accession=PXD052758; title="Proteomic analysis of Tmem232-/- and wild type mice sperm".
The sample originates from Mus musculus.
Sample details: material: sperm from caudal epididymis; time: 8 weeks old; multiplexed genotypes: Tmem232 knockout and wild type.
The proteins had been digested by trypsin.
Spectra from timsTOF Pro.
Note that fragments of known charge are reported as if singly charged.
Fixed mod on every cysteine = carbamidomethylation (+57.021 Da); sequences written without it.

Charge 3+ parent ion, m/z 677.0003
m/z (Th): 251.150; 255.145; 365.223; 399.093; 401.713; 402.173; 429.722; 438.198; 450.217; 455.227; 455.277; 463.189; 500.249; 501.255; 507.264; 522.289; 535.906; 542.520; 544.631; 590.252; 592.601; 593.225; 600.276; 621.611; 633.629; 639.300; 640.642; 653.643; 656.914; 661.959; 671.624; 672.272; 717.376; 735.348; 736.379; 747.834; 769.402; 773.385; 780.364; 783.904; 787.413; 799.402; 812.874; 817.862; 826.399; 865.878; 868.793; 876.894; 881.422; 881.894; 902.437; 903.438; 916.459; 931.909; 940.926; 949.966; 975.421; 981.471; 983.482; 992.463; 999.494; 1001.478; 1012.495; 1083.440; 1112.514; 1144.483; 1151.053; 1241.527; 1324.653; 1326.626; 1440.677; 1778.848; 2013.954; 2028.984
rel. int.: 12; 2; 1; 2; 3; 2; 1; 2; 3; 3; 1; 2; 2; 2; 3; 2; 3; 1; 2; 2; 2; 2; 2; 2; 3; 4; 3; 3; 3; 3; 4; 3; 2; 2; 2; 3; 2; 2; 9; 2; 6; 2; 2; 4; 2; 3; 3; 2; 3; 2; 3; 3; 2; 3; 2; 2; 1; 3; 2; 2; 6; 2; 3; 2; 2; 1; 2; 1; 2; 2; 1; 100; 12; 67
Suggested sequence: LHPDKNPNNPN[Deamidated]AHGDFLK
Posterior probability: 90%
PTMs: deamidation on N11 | Molecular formula: C89H133N27O28 | Calculated mass: 2027.9813 Da | Mass error: -1.1 ppm | Matched intensity: 61% | Precursor neutral mass: 2027.979 Da | Residues the ladder does not order: L1-H2, P3-N6, A12-G14, D15-K18
Matched peaks: 1778.848 y16 | 2028.984 parent | 251.150 b2 | 999.494 y9 | 787.413 y7 | 881.422 y16-NH3²⁺ | 450.217 b8-NH3²⁺ | 981.471 y9-H2O | 1012.495 b9-H2O | 401.713 b7²⁺ | 902.437 y8 | 455.227 int PDKN | 876.894 b16-NH3²⁺ | 916.459 b8 | 769.402 y7-H2O | 522.289 y4 | 500.249 y9²⁺ | 1324.653 y12